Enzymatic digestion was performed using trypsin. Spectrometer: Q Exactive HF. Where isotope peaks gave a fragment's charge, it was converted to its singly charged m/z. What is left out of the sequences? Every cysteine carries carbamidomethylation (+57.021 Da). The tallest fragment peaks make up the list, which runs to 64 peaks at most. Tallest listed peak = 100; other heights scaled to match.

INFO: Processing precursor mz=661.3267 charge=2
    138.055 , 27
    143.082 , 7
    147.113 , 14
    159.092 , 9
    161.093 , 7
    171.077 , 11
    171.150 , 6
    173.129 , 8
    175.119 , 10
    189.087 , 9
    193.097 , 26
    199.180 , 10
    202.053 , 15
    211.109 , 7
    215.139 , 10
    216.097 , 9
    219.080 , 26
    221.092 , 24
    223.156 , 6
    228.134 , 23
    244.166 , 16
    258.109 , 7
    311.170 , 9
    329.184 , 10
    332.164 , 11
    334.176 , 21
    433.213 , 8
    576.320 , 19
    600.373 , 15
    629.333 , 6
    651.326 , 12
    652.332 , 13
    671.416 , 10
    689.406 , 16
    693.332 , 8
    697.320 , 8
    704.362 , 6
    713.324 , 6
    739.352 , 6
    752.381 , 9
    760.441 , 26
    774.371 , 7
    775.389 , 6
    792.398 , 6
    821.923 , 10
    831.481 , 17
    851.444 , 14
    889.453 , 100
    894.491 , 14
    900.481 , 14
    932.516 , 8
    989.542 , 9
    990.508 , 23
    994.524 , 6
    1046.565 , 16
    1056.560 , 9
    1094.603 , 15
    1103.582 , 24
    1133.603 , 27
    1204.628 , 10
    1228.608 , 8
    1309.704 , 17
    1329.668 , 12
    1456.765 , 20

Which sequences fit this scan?
  AM(ox)LTPVQEFNR: 0.90

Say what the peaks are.
175.119 y1 | 693.332 y5 | 792.398 y6 | 889.453 y7 | 990.508 y8 | 1103.582 y9 | 219.080 b2 | 332.164 b3 | 433.213 b4 | 629.333 b6 | 652.332 precursor-H2O^2

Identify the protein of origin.
KOW domain-containing protein (SMACR_06238, A0A8S8ZMT1), residues 311 to 321.